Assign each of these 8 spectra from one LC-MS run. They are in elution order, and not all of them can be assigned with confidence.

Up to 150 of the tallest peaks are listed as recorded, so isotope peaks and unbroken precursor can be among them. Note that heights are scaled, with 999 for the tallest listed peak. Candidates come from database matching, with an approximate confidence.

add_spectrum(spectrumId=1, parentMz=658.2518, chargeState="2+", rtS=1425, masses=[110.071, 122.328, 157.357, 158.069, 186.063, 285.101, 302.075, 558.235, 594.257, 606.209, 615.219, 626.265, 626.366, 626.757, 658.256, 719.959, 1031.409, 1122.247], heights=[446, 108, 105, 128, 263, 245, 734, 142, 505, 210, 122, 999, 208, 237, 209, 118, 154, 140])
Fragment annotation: [(1031.409, "y7+"), (285.101, "b2+ +HM(+15.99)"), (658.256, "precursor++"), (110.071, "immonium H")]
Sequence: HM(+15.99)YHDM(+15.99)YMR
How sure: 0.30
Other contenders: HM(+15.99)YHDMYM(+15.99)R (prob. 0.25)
The fragments leave the site open.

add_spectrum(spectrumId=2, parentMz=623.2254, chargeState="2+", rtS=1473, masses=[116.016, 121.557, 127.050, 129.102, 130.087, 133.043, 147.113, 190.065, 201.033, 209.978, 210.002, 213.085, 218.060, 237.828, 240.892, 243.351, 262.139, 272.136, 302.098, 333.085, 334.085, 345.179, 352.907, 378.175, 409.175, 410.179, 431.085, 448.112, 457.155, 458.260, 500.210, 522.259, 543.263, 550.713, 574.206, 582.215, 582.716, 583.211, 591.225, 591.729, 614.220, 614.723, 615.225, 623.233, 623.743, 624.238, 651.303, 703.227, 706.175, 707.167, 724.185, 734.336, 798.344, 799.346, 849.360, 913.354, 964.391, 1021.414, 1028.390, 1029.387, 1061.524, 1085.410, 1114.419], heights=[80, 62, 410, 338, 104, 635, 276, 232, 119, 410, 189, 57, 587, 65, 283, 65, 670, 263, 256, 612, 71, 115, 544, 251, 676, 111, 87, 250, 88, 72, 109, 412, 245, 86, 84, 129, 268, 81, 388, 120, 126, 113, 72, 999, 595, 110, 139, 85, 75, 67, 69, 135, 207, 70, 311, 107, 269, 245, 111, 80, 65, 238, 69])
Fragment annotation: [(147.113, "y1+ +K"), (262.139, "y2+ +D"), (409.175, "y3+ +M(+15.99)"), (522.259, "y4+ +L"), (651.303, "y5+ +E"), (798.344, "y6+ +M(+15.99)"), (913.354, "y7+ +D"), (1028.390, "y8+ +D"), (1085.410, "y9+ +G"), (218.060, "b2+ +C(+57.02)G"), (333.085, "b3+ +D"), (448.112, "b4+ +D"), (724.185, "b6+ +M(+15.99)E"), (129.102, "y1-H2O+"), (130.087, "y1-NH3+"), (345.179, "y3-CH4SO+"), (458.260, "y4-CH4SO+"), (734.336, "y6-CH4SO+"), (849.360, "y7-CH4SO+"), (964.391, "y8-CH4SO+"), (1021.414, "y9-CH4SO+"), (706.175, "b6-H2O+"), (133.043, "a1+"), (190.065, "a2+"), (591.225, "precursor-CH4SO++"), (614.220, "precursor-H2O++"), (334.085, "b3+ iso1"), (410.179, "y3+ iso1"), (591.729, "precursor-CH4SO++ iso1"), (614.723, "precursor-H2O++ iso1"), (615.225, "precursor-H2O++ iso2"), (799.346, "y6+ iso1"), (1029.387, "y8+ iso1")]
Sequence: C(+57.02)GDDM(+15.99)ELM(+15.99)DK
How sure: 0.99
Other contenders: none in contention

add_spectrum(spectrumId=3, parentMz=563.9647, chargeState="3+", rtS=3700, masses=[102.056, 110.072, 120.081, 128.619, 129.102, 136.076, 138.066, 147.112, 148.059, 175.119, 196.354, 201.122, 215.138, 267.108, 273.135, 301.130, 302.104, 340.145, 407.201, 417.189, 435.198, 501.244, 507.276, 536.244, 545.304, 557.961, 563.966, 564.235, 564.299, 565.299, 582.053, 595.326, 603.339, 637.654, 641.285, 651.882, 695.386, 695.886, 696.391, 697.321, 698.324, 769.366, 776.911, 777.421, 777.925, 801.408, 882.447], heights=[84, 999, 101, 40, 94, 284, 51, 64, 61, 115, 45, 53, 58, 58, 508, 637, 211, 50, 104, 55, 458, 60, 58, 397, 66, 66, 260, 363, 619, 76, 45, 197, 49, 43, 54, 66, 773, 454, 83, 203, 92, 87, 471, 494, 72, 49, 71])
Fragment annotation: [(175.119, "y1+ +R"), (595.326, "y11++"), (695.386, "y13++ +SL"), (776.911, "y14++ +Y"), (301.130, "b2+ +HY"), (501.244, "b4+ +SL"), (273.135, "a2+"), (557.961, "precursor-H2O+++"), (563.966, "precursor+++"), (201.122, "internal SL"), (110.072, "immonium H"), (120.081, "immonium F"), (136.076, "immonium Y"), (695.886, "y13++ iso1"), (696.391, "y13++ iso2")]
Sequence: HYSLSVGQSVFRPGR
How sure: 0.75
Other contenders: none in contention

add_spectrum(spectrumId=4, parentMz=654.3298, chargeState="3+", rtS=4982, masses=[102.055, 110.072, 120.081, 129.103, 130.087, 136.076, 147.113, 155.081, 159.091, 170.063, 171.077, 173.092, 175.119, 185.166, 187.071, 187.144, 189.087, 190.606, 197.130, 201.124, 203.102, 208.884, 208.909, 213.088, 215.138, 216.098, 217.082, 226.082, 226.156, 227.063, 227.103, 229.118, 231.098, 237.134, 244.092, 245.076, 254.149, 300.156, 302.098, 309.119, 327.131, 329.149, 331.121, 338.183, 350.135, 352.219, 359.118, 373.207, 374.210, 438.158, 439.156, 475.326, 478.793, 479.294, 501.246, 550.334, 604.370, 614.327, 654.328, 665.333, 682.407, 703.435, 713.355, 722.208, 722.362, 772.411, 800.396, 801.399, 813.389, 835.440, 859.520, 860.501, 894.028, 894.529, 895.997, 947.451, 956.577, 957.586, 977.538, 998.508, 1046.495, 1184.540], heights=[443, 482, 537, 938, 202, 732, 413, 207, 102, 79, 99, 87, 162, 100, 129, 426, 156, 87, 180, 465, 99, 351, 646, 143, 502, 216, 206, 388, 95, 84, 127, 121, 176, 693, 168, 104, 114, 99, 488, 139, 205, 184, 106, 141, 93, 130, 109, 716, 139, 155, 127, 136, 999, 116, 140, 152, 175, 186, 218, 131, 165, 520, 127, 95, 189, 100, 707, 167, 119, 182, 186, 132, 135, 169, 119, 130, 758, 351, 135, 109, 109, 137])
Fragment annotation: nothing assigned
Sequence: no confident match

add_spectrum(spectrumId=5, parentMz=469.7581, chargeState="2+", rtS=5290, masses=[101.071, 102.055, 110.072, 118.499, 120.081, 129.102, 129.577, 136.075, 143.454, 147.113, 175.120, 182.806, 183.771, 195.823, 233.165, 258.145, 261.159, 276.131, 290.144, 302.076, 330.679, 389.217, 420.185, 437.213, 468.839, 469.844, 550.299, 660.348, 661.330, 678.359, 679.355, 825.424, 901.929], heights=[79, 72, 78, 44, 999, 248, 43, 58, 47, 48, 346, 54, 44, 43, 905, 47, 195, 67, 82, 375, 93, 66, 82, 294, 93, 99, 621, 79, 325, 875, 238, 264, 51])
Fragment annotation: [(175.120, "y1+ +R"), (290.144, "y2+ +D"), (437.213, "y3+ +F"), (550.299, "y4+ +L"), (678.359, "y5+ +Q"), (825.424, "y6+ +F"), (261.159, "b2+ +LF"), (389.217, "b3+ +Q"), (420.185, "y3-NH3+"), (660.348, "y5-H2O+"), (661.330, "y5-NH3+"), (330.679, "y5-H2O++"), (233.165, "a2+"), (101.071, "immonium Q"), (120.081, "immonium F")]
Sequence: LFQLFDR
How sure: 0.45
Other contenders: IFQIFDR (prob. 0.45)
Mass alone cannot separate the I and L versions.

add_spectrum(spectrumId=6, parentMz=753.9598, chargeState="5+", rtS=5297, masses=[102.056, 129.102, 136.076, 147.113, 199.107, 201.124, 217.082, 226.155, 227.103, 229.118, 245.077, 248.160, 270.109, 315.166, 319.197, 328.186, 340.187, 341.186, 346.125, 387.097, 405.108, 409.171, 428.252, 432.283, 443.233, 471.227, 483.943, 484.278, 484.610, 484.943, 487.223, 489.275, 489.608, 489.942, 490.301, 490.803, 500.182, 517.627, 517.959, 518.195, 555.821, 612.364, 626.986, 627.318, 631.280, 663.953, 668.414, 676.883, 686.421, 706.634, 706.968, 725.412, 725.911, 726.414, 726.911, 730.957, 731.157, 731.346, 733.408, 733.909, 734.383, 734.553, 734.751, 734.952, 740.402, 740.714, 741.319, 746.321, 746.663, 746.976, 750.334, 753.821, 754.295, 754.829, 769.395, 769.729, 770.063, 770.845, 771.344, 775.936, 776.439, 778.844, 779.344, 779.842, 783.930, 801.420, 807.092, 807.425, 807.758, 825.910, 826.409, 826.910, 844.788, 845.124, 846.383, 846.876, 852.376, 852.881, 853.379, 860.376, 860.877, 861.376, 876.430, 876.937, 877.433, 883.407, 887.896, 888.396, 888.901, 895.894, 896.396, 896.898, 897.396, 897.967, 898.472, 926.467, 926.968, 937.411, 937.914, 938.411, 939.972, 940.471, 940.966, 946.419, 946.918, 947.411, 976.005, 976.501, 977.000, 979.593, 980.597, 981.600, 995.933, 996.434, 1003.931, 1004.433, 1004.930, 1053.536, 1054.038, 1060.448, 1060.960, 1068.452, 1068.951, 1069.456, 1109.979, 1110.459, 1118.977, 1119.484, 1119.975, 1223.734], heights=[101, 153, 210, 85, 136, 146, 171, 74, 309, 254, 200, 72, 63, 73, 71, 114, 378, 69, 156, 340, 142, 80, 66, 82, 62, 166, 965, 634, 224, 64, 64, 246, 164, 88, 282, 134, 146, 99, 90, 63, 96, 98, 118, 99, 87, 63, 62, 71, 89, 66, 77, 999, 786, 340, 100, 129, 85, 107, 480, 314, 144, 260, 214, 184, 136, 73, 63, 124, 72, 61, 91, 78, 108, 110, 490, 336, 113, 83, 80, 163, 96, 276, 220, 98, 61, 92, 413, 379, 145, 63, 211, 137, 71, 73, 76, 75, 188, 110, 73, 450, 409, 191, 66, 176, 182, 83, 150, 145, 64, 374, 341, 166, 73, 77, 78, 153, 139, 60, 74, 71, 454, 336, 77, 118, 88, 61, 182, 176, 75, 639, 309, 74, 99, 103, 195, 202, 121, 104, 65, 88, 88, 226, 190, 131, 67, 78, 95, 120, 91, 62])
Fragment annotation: nothing assigned
Sequence: no reliable match

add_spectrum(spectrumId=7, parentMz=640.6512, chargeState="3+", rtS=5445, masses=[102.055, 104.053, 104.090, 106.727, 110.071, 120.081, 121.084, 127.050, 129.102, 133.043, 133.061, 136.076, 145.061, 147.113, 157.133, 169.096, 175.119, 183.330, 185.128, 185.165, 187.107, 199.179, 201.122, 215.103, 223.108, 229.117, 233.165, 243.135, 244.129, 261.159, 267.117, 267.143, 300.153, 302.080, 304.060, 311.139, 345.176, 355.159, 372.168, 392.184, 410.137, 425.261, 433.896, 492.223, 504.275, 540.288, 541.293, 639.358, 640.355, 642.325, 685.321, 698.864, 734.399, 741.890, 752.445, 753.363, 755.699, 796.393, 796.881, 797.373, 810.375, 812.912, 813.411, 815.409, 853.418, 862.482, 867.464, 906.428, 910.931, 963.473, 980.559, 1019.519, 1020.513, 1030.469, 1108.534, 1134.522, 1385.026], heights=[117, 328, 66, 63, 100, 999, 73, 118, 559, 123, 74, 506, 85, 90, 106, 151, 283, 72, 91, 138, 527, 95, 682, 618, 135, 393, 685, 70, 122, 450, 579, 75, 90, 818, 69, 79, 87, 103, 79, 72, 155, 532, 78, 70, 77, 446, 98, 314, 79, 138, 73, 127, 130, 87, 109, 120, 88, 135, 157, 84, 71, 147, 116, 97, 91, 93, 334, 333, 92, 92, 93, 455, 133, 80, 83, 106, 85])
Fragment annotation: nothing assigned
Sequence: no confident match

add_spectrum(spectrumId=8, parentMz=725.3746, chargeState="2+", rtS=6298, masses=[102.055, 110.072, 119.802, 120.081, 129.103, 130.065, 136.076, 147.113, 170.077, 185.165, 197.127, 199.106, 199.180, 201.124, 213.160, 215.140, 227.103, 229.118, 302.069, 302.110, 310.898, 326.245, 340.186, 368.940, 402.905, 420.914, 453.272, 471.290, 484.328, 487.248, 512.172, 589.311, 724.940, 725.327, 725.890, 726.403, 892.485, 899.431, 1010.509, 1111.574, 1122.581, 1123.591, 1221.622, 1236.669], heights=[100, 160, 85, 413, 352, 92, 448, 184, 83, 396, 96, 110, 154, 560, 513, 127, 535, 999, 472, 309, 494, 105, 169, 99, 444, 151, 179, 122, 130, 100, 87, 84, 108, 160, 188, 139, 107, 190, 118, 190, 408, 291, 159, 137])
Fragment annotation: nothing assigned
Sequence: unassigned

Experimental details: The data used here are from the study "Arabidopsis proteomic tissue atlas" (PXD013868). Species sampled: Arabidopsis thaliana. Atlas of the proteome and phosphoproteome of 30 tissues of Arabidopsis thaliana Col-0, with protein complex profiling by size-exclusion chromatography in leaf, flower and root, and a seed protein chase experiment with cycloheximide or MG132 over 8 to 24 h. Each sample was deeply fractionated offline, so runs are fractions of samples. Sample details: strain: Columbia-0; genotype: wild type. Digested with trypsin. Spectra were recorded on Q Exactive HF using HCD fragmentation.